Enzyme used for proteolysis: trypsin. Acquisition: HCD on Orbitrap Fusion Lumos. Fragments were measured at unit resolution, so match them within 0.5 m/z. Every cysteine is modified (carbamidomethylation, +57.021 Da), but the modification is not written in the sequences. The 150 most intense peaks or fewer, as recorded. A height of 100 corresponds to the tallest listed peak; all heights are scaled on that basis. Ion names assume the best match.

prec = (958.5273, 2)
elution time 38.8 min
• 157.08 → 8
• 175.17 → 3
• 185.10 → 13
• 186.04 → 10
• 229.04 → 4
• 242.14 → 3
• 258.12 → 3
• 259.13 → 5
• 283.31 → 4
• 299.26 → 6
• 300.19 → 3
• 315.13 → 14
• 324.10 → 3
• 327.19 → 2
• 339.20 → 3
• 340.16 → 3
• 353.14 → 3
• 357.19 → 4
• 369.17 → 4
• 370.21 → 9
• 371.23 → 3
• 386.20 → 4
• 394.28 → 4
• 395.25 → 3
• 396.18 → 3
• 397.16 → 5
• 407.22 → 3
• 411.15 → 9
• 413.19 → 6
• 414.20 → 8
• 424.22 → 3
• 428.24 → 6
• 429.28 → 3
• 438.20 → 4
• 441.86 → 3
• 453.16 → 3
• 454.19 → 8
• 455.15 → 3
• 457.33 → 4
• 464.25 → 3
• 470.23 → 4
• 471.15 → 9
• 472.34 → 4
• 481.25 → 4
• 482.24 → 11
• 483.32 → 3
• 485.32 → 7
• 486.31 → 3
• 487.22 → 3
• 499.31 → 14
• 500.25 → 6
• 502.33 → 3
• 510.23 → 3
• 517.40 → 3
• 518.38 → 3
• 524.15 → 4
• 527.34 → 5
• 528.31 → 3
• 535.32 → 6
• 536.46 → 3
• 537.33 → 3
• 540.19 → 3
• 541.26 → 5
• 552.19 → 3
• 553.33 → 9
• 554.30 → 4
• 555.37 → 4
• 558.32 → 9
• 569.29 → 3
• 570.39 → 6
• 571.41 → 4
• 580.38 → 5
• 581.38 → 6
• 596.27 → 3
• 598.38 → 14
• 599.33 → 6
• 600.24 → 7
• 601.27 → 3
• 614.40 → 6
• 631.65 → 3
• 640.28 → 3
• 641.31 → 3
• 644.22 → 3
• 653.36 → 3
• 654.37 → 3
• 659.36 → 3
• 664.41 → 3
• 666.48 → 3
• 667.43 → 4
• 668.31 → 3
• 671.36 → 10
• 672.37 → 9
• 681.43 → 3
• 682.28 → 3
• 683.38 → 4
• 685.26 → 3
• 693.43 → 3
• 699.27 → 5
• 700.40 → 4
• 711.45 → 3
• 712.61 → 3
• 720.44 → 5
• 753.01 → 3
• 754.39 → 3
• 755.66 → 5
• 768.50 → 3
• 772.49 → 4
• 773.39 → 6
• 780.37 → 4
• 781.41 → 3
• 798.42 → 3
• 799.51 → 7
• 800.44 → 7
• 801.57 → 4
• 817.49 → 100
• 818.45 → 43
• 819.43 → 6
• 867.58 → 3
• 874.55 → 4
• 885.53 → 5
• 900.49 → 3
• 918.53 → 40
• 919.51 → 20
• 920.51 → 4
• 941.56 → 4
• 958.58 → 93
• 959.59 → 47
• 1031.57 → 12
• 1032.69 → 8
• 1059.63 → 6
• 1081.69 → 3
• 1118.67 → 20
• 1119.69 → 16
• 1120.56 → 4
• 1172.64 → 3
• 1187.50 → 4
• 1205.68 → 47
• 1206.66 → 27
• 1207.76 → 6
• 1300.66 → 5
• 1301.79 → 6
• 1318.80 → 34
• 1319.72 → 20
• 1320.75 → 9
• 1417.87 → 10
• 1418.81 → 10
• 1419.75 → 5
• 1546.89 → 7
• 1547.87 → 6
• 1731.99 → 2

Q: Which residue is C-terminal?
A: Lysine, i.e. K.

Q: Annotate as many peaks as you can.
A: y3 = 407.22 | y4 = 535.32 | y6 = 720.44 | y7 = 817.49 | y8 = 918.53 | y9 = 1031.57 | y10 = 1118.67 | y11 = 1205.68 | y12 = 1318.80 | y13 = 1417.87 | y14 = 1546.89 | y16 = 1731.99 | b2 = 185.10 | b4 = 370.21 | b5 = 499.31 | b6 = 598.38 | b7 = 711.45 | b8 = 798.42 | b9 = 885.53 | y4-H2O = 517.40 | y4-NH3 = 518.38 | y7-H2O = 799.51 | y8-H2O = 900.49 | y12-NH3 = 1301.79 | b4-NH3 = 353.14 | b5-H2O = 481.25 | b5-NH3 = 482.24 | b6-H2O = 580.38 | b6-NH3 = 581.38 | b7-H2O = 693.43 | b8-H2O = 780.37 | b9-H2O = 867.58 | b11-H2O = 1081.69 | a2 = 157.08 | a5 = 471.15 | a6 = 570.39 | a7 = 683.38 | b5-NH3 M+1 = 483.32 | b5 M+1 = 500.25 | b6 M+1 = 599.33 | y7 M+1 = 818.45 | y8 M+1 = 919.51 | y9 M+1 = 1032.69 | y10 M+1 = 1119.69 | y11 M+1 = 1206.66 | y12 M+1 = 1319.72 | y13 M+1 = 1418.81 | y14 M+1 = 1547.87

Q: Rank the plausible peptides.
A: AIGQEVLSSLTPGQQFIK (confidence 0.99)

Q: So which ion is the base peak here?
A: The signal at m/z 817.49 corresponds to y7, namely the last 7 residues (PGQQFIK), charge 1+.